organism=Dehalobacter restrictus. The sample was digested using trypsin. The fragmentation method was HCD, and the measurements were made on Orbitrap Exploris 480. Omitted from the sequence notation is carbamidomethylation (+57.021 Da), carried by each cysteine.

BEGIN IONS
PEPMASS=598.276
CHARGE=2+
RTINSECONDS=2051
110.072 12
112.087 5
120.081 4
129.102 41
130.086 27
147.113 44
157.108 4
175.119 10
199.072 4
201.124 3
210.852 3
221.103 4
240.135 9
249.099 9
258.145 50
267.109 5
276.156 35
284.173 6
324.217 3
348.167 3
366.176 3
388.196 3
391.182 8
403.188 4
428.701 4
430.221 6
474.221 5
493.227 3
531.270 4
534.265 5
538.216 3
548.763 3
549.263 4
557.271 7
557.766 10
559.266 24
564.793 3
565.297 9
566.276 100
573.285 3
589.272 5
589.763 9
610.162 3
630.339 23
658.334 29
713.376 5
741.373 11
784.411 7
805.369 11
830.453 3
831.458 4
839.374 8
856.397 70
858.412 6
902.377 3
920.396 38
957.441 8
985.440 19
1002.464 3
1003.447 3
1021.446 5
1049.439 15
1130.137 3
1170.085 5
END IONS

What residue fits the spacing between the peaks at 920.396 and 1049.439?
The interval measures 129.043 and matches glutamate (E), residue mass 129.043.

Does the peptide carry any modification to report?
Yes. To be listed: oxidation on M6.

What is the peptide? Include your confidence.
#1 RLCEVM[+15.9949]DEK: 0.99

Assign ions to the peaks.
112.09,immonium R-NH3
129.10,y1-H2O
130.09,y1-NH3
147.11,y1
258.15,y2-H2O
276.16,y2
391.18,y3
403.19,b6++
430.22,b3
474.22,y4-CH4SO
531.27,a4
538.22,y4
559.27,b4
566.28,precursor-CH4SO++
573.29,y5-CH4SO
589.27,precursor-H2O++
589.76,precursor-NH3++
630.34,a5
658.33,b5
741.37,b6-CH4SO
805.37,b6
856.40,b7-CH4SO
920.40,b7
985.44,b8-CH4SO
1021.45,a8
1049.44,b8

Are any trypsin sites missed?
The count is 1, after R1.

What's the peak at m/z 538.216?
The peak at m/z 538.216 comes from y4, that is, the last 4 residues (MDEK), charge 1+.

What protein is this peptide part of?
ATP-binding cassette domain-containing protein (GQ588_08185, A0A857DH07), residues 91 to 99.